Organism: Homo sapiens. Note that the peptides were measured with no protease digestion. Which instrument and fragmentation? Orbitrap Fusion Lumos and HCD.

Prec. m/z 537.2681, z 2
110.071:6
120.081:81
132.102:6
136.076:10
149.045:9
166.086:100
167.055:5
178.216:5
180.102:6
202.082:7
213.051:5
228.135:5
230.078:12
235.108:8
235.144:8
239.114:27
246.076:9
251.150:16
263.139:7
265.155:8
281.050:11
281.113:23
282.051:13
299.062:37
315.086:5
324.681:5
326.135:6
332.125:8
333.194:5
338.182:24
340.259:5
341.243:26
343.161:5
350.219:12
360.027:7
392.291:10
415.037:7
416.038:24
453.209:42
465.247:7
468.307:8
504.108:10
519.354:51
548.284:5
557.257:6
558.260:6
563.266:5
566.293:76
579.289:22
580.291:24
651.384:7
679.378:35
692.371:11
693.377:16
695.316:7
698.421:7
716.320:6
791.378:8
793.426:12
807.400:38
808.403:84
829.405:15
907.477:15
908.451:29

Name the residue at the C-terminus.
It is phenylalanine (F).

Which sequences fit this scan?
THVDILNDF
Conf.: near certain, 99%

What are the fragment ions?
166.086 y1; 281.113 y2; 239.114 b2; 338.182 b3; 453.209 b4; 566.293 b5; 679.378 b6; 793.426 b7; 908.451 b8; 548.284 b5-H2O; 651.384 a6; 202.082 internal-ND-CO; 228.135 internal-LN; 230.078 internal-ND; 343.161 internal-LND; 110.071 immonium H; 120.081 immonium F
Likely also present: IHVDNIDVF (2+, m/z 536.28): 251.150 b2; 265.155 y2; 350.219 b3; 465.247 b4; 579.289 b5; 692.371 b6; 807.400 b7